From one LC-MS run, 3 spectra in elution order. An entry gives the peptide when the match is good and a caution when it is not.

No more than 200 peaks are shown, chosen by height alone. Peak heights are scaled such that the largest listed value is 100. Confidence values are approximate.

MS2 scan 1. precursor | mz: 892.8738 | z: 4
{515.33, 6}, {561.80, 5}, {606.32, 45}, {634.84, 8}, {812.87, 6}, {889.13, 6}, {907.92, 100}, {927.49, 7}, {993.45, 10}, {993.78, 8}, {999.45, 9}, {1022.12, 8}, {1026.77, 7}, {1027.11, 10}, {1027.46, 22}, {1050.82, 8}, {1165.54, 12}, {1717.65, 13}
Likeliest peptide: S(+79.97)DTATGGESAGHATSSQEPSGC(+57.02)SDQRPAEDLNIR
Confidence: 0.10
Runners-up: SDTATGGESAGHATSS(+79.97)QEPSGC(+57.02)SDQRPAEDLNIR - 0.10; SDTATGGESAGHATS(+79.97)SQEPSGC(+57.02)SDQRPAEDLNIR - 0.10; SDTATGGES(+79.97)AGHATSSQEPSGC(+57.02)SDQRPAEDLNIR - 0.10
Assignments for the leading candidate:
515.33	y(4)
927.49	y(8)
606.32	y(10) 2+
907.92	y(16) 2+
1027.46	y(18)-H2O 2+
1165.54	y(21)-NH3 2+

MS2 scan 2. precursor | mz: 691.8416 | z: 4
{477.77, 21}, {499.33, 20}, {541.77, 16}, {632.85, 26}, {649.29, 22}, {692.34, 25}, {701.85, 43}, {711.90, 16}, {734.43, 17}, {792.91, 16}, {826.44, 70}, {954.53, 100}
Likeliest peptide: VLRPPGGGSNFS(+79.97)LGFDEPTEQPVRK
Confidence: 0.35
Runners-up: VLRPPGGGS(+79.97)NFSLGFDEPTEQPVRK - 0.25
Assignments for the leading candidate:
499.33	y(4)
954.53	y(8)
477.77	y(8) 2+
701.85	y(12) 2+
734.43	b(8)
792.91	y(14)-H3PO4 2+
632.85	b(13)-H3PO4 2+

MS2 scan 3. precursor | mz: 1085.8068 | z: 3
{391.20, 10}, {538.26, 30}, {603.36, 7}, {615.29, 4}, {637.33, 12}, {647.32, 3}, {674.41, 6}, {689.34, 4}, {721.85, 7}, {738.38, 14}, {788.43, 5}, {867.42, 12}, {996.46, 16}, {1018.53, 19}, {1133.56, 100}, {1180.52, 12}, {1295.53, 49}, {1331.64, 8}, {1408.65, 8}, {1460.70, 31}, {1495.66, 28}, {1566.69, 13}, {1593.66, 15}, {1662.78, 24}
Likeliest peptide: RYGLLANTEDPTEMASLDS(+79.97)DEETVFESR
Confidence: 0.98
Assignments:
391.20	y(3)
538.26	y(4)
637.33	y(5)
738.38	y(6)
867.42	y(7)
996.46	y(8)
603.36	b(5)
674.41	b(6)
788.43	b(7)
1018.53	b(9)
1133.56	b(10)
1331.64	b(12)
1460.70	b(13)
1662.78	b(15)
1180.52	y(10)-H3PO4
1295.53	y(11)-H3PO4
1495.66	y(13)-H3PO4
1566.69	y(14)-H3PO4
721.85	b(13)-H2O 2+

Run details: The origin of the sample is Homo sapiens. This study builds and validates an enrichment method, Response Marker Enrichment Analysis, for inferring the effects of drugs on cancer cells from proteomics data. In this phosphoproteomics set, three acute myeloid leukaemia cell lines (P31/FUJ, MV4-11, HL-60) were treated with cytarabine for 2, 6 or 24 hours or left as controls, in triplicate, to build compound activity marker signatures. Conditions of this sample: strain: HL-60; material: acute myeloid leukaemia cell line cells; health: acute myeloid leukaemia; treatment: cytarabine; dose: 2 µM; time: 6 h; extract: phosphopeptide enrichment (TiO2). The proteins had been digested by trypsin. MS/MS acquired on Q Exactive.